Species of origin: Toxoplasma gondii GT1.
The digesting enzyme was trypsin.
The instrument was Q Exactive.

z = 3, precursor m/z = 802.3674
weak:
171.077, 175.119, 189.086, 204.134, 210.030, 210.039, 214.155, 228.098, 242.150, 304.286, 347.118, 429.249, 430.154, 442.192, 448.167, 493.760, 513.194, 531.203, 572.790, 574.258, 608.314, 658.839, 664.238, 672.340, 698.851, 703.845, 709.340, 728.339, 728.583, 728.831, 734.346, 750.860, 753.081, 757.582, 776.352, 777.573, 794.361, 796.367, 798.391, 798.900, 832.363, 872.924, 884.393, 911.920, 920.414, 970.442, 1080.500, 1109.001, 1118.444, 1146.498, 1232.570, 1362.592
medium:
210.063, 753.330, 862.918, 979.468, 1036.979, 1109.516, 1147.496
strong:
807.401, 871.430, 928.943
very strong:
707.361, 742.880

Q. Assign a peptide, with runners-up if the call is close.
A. TSGSDTDQEAPTASAASRPAGSGGAR, probability 0.99

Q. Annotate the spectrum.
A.
171.08,b2-H2O
175.12,y1
189.09,b2
228.10,b3-H2O
347.12,int(SGSD)
430.15,b5-H2O
448.17,b5
493.76,y11++
531.20,b6-H2O
572.79,y13++
608.31,y14++
658.84,y15++
664.24,b7
672.34,y8
698.85,y16-NH3++
707.36,y16++
742.88,y17++
796.37,prec-H2O+++
798.39,y18-H2O++
807.40,y18++
862.92,y19-NH3++
871.43,y19++
928.94,y20++
979.47,y21++
1036.98,y22++
1080.50,y23++
1109.00,y24++

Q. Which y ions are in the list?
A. y1, y8, y11, y13, y14, y15, y16, y17, y18, y19, y20, y21, y22, y23 and y24.

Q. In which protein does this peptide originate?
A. PLU-1 family protein (TGGT1_253750, S7ULT6), residues 991 to 1016.

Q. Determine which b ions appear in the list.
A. b2, b5 and b7.

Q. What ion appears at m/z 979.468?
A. m/z 979.468 is due to y21++, that is, the last 21 residues (TDQEAPTASAASRPAGSGGAR), charge 2+.